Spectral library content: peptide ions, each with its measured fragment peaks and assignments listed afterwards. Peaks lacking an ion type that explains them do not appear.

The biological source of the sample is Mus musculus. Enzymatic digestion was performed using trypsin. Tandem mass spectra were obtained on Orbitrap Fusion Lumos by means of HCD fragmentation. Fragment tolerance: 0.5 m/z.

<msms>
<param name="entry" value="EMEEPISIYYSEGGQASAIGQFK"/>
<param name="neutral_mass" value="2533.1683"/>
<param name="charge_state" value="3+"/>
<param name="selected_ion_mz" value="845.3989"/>
<ms2>
<Peak productMz="233.20" y="25" ion="a2"/>
<Peak productMz="243.14" y="43" ion="b2-H2O"/>
<Peak productMz="261.19" y="17" ion="b2"/>
<Peak productMz="294.25" y="39" ion="y2"/>
<Peak productMz="372.17" y="26" ion="b3-H2O"/>
<Peak productMz="390.24" y="24" ion="b3"/>
<Peak productMz="411.31" y="15" ion="y8++"/>
<Peak productMz="479.22" y="100" ion="y4"/>
<Peak productMz="480.28" y="24" ion="y4 isotope"/>
<Peak productMz="501.24" y="17" ion="b4-H2O"/>
<Peak productMz="519.22" y="19" ion="b4"/>
<Peak productMz="574.38" y="15" ion="y5-H2O"/>
<Peak productMz="592.34" y="46" ion="y5"/>
<Peak productMz="593.35" y="16" ion="y5 isotope"/>
<Peak productMz="663.43" y="35" ion="y6"/>
<Peak productMz="664.38" y="15" ion="y6 isotope"/>
<Peak productMz="729.37" y="21" ion="b6"/>
<Peak productMz="750.46" y="81" ion="y7"/>
<Peak productMz="751.41" y="35" ion="y7 isotope"/>
<Peak productMz="798.34" y="12" ion="b7-H2O"/>
<Peak productMz="816.40" y="13" ion="b7"/>
<Peak productMz="821.44" y="61" ion="y8"/>
<Peak productMz="822.43" y="35" ion="y8 isotope"/>
<Peak productMz="911.42" y="16" ion="b8-H2O"/>
<Peak productMz="929.42" y="25" ion="b8"/>
<Peak productMz="932.49" y="16" ion="y9-NH3"/>
<Peak productMz="949.50" y="16" ion="y9"/>
<Peak productMz="1006.56" y="23" ion="y10"/>
<Peak productMz="1046.53" y="12" ion="y11-NH3"/>
<Peak productMz="1063.58" y="62" ion="y11"/>
<Peak productMz="1064.57" y="40" ion="y11 isotope"/>
<Peak productMz="1092.53" y="20" ion="b9"/>
<Peak productMz="1192.55" y="15" ion="y12"/>
<Peak productMz="1193.64" y="12" ion="y12 isotope"/>
<Peak productMz="1279.67" y="27" ion="y13"/>
<Peak productMz="1442.68" y="16" ion="y14"/>
</ms2>
</msms>
P(correct): 99%

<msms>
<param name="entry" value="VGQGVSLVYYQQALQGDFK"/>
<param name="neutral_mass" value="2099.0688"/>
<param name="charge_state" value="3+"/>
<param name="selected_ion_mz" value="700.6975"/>
<ms2>
<Peak productMz="157.08" y="16" ion="b2"/>
<Peak productMz="257.15" y="21" ion="a3"/>
<Peak productMz="285.19" y="22" ion="b3"/>
<Peak productMz="294.21" y="67" ion="y2"/>
<Peak productMz="342.18" y="27" ion="b4"/>
<Peak productMz="424.23" y="19" ion="b5-NH3"/>
<Peak productMz="441.31" y="24" ion="b5"/>
<Peak productMz="466.23" y="58" ion="y4"/>
<Peak productMz="467.25" y="18" ion="y4 isotope"/>
<Peak productMz="576.32" y="15" ion="y5-H2O"/>
<Peak productMz="577.29" y="37" ion="y5-NH3"/>
<Peak productMz="578.29" y="17" ion="y5-NH3 isotope"/>
<Peak productMz="594.30" y="50" ion="y5"/>
<Peak productMz="595.32" y="25" ion="y5 isotope"/>
<Peak productMz="613.36" y="19" ion="a7"/>
<Peak productMz="623.36" y="30" ion="b7-H2O"/>
<Peak productMz="641.36" y="30" ion="b7"/>
<Peak productMz="707.40" y="79" ion="y6"/>
<Peak productMz="708.37" y="32" ion="y6 isotope"/>
<Peak productMz="722.41" y="24" ion="b8-H2O"/>
<Peak productMz="740.45" y="41" ion="b8"/>
<Peak productMz="741.44" y="23" ion="b8 isotope"/>
<Peak productMz="778.42" y="100" ion="y7"/>
<Peak productMz="779.40" y="39" ion="y7 isotope"/>
<Peak productMz="888.46" y="17" ion="y8-H2O"/>
<Peak productMz="889.44" y="47" ion="y8-NH3"/>
<Peak productMz="890.46" y="21" ion="y8-NH3 isotope"/>
<Peak productMz="903.47" y="23" ion="b9"/>
<Peak productMz="904.49" y="16" ion="b9 isotope"/>
<Peak productMz="906.47" y="70" ion="y8"/>
<Peak productMz="907.52" y="26" ion="y8 isotope"/>
<Peak productMz="1034.52" y="32" ion="y9"/>
<Peak productMz="1035.51" y="15" ion="y9 isotope"/>
<Peak productMz="1197.59" y="24" ion="y10"/>
<Peak productMz="1198.58" y="17" ion="y10 isotope"/>
<Peak productMz="1360.68" y="15" ion="y11"/>
</ms2>
</msms>
P(correct): 99%

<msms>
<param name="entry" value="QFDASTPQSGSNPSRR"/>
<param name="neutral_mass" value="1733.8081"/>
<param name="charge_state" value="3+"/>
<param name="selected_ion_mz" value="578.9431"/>
<ms2>
<Peak productMz="175.13" y="12" ion="y1"/>
<Peak productMz="248.17" y="8" ion="a2"/>
<Peak productMz="259.12" y="7" ion="b2-NH3"/>
<Peak productMz="373.13" y="5" ion="b3-H2O"/>
<Peak productMz="374.16" y="16" ion="b3-NH3 or b7++"/>
<Peak productMz="445.19" y="4" ion="b4-NH3"/>
<Peak productMz="497.30" y="5" ion="y4-H2O"/>
<Peak productMz="515.34" y="7" ion="y4"/>
<Peak productMz="534.61" y="12" ion="y10-H2O++ or y10-NH3++"/>
<Peak productMz="543.52" y="58" ion="y10++"/>
<Peak productMz="573.25" y="100" ion="precursor-H2O+++"/>
<Peak productMz="594.02" y="20" ion="y11++"/>
<Peak productMz="637.58" y="46" ion="y12++"/>
<Peak productMz="673.10" y="38" ion="y13++"/>
<Peak productMz="730.62" y="54" ion="y14++"/>
<Peak productMz="773.41" y="4" ion="y7"/>
<Peak productMz="804.21" y="12" ion="y15++"/>
</ms2>
</msms>
P(correct): 99%